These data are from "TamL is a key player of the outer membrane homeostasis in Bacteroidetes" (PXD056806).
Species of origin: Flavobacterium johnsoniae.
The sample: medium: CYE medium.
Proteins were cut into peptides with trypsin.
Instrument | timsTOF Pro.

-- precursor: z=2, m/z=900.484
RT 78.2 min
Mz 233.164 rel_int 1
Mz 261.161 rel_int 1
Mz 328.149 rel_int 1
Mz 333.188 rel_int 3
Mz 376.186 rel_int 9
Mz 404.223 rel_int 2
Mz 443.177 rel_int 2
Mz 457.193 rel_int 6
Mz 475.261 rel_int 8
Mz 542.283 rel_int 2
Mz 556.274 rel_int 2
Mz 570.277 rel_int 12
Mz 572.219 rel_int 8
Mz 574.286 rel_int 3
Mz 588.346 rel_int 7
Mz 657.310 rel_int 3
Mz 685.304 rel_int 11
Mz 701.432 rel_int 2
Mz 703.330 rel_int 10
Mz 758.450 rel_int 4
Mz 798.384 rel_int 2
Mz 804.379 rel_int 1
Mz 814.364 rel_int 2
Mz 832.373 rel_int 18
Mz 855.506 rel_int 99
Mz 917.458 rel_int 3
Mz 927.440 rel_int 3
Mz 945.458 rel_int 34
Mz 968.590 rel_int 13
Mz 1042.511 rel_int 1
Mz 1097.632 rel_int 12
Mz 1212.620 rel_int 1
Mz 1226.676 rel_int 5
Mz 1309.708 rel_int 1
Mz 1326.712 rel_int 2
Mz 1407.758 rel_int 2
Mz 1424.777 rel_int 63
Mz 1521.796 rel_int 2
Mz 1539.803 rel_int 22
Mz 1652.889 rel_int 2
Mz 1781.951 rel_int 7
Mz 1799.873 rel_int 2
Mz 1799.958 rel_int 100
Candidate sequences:
* FLDPTEEIPGLIAAGTR, 0.99
Chemical formula: C81H130N20O26 | Monoisotopic mass: 1798.9465 Da | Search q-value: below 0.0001 | Protein: TonB-linked outer membrane protein, SusC/RagA family (SAMN05444388_102376, A0A1M5J463) | Observed mass: 1798.953 Da
Identified fragments: 233.164 [a2], 261.161 [b2], 328.149 [internal PTE], 333.188 [y3], 376.186 [b3], 404.223 [y4], 443.177 [internal DPTE], 457.193 [internal PTEE], 475.261 [y5], 556.274 [b5-H2O], 570.277 [internal PTEEI], 574.286 [b5], 588.346 [y6], 701.432 [y7], 703.330 [b6], 758.450 [y8], 804.379 [a7], 814.364 [b7-H2O], 832.373 [b7], 855.506 [y9], 917.458 [a8], 927.440 [b8-H2O], 945.458 [b8], 968.590 [y10], 1042.511 [b9], 1097.632 [y11], 1212.620 [b11], 1226.676 [y12], 1309.708 [y13-H2O], 1407.758 [y14-NH3], 1424.777 [y14], 1521.796 [y15-H2O], 1539.803 [y15], 1652.889 [y16], 1799.958 [prec]